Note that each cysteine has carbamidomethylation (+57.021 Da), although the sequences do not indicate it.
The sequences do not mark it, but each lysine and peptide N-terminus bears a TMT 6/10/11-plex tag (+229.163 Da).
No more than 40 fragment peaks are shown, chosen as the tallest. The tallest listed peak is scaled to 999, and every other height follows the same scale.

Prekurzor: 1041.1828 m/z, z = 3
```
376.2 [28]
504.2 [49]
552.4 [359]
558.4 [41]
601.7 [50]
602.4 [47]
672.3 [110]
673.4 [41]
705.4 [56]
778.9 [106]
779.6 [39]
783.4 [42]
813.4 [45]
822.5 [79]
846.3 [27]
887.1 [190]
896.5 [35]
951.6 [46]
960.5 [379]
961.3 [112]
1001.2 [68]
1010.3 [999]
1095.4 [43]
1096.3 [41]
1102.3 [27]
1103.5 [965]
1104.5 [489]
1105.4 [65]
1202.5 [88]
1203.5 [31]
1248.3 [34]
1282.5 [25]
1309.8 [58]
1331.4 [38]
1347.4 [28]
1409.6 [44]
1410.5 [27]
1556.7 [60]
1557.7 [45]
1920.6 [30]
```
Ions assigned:
376.2 y1 +K
504.2 y2 +Q
846.3 y5 +DQV
1103.5 y7 +PC
552.4 y7^2+
1202.5 y8 +V
601.7 y8^2+
783.4 y11^2+ +SFE
1282.5 y19^2+
558.4 b3 +NTL
672.3 b4 +N
1409.6 b10
1556.7 b11 +F
778.9 b11^2+
822.5 b12^2+ +S
960.5 b14^2+ +FE
1010.3 b15^2+ +V
1309.8 b20^2+
813.4 b12-H2O^2+
887.1 b13-H2O^2+
951.6 b14-H2O^2+
673.4 b4 13C
1104.5 y7 13C
1203.5 y8 13C
1410.5 b10 13C
1557.7 b11 13C
Suggested sequence: NTLNPYYNEAFSFEVPCDQVQK
How sure: 99%
Elemental formula: C135[13C]8H211N31[15N]2O43S | Theoretical neutral mass: 3120.5268 Da | Mass error: -0.1 ppm | Explained intensity: 87% | Bonds covered: 10 of 21 | Protein: Synaptotagmin-5 (Syt5, Q9R0N5) | Protein positions: 300-321 | Protein's organism: Mus musculus | Neutral mass: 3120.527 Da | Order not fixed by the main ion series: N1-L3, P5-A10, F13-E14, P16-C17, D18-V20

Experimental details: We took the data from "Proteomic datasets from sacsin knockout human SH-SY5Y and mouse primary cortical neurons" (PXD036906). Sample: Mus musculus. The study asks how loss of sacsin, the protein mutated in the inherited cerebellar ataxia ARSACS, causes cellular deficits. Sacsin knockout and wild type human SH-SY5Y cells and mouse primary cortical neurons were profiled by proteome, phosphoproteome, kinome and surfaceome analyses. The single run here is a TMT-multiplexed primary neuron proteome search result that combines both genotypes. Digestion: trypsin. The experiment used CID for fragmentation. Fragment tolerance: 0.5 m/z.